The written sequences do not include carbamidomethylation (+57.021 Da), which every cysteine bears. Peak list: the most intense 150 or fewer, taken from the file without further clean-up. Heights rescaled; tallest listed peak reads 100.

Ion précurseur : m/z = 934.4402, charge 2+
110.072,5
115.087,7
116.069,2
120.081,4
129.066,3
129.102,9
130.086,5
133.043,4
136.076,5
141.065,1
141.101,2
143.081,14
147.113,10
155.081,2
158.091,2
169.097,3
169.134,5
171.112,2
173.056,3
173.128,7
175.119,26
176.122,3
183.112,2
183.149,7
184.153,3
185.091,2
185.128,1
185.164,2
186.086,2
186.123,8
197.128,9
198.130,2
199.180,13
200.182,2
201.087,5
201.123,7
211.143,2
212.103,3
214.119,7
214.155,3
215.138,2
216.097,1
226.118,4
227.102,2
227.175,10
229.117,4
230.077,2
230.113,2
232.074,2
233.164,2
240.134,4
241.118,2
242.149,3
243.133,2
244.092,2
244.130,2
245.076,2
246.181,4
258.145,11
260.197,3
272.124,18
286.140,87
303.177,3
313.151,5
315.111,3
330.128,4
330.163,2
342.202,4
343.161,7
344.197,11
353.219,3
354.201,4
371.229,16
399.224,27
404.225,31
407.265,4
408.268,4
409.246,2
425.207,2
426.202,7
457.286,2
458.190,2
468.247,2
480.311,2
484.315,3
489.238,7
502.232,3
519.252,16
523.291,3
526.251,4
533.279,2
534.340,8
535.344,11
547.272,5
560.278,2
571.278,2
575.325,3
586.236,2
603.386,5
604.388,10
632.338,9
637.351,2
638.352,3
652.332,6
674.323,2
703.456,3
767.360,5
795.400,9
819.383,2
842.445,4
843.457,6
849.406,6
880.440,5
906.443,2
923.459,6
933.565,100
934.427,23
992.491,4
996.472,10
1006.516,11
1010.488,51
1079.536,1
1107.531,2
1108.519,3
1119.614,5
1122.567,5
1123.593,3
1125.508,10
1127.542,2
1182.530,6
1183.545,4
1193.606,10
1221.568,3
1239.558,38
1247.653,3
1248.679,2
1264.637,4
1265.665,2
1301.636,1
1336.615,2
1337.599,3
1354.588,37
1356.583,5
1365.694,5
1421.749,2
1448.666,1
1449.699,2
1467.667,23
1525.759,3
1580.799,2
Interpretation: AAEACTAALELDENYVK 90%
PTMs: only the fixed ones; Monoisotopic mass: 1866.8669 Da; Share of listed intensity explained: 12%; Bond coverage: 14 of 16; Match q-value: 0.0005; Protein: DnaJ homolog subfamily C member 7 (SFRICE000738.2, A0A2H1WDK6); Neutral mass: 1866.866 Da; Residues the ladder does not order: L9-E10
Assignments:
y1	147.113
y2	246.181
y3	409.246
y4	523.291
y5	652.332
y6	767.360
y7	880.440
y9	1122.567
y10	1193.606
y11	1264.637
y12	1365.694
b2	143.081
b3	272.124
b4	343.161
y1-H2O	129.102
y1-NH3	130.086
a2	115.087
a3	244.130
Imm-C(cam)	133.043
Imm-Y	136.076

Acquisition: The study covers Spodoptera frugiperda and Trichoplusia ni. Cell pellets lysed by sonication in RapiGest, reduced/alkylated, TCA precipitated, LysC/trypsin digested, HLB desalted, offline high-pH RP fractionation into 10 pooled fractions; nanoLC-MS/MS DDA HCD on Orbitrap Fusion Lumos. Conditions of this sample: strain: Sf21; material: cells; extract: tryptic peptides, high pH reversed-phase prefractionated; method: MaxQuant Andromeda peak list, HCD FTMS. enzyme=trypsin. Multiply charged fragments may be listed at their singly charged m/z, since the data were charge-deconvoluted.